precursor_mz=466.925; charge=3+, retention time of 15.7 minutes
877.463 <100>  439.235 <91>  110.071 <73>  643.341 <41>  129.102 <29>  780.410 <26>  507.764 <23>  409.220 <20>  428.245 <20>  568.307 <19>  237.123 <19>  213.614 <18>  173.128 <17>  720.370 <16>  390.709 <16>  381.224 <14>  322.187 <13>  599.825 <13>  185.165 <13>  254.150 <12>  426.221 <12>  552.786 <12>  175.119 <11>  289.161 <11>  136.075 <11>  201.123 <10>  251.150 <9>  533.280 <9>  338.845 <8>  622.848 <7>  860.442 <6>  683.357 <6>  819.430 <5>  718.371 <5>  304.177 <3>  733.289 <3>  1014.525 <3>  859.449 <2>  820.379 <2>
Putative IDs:
* LSALHPPEKHGGR, probability 0.99
Chemical formula: C61H99N21O17; Cleavages seen: 9 of 12; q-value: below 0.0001; Source protein: Signal recognition particle receptor subunit alpha (SRPRA, P08240); Species: Homo sapiens; Measured neutral mass: 1397.753 Da
Peak identities:
mz,ion
110.07,H immonium
173.13,a2
175.12,y1
201.12,b2
213.61,y4^2+
251.15,int(LH)
254.15,b3-18
289.16,y3
322.19,int(ALH)
390.71,y7^2+
409.22,int(SALH)
426.22,y4
439.24,y8^2+
507.76,y9^2+
599.83,y11^2+
643.34,y12^2+
683.36,y6
780.41,y7
859.45,y8-18
860.44,y8-17
877.46,y8
1014.53,y9

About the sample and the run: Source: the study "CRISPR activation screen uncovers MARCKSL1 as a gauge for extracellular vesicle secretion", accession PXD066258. Derived from Homo sapiens. Proteins were proteolysed with trypsin. MS2 fragmentation method: HCD.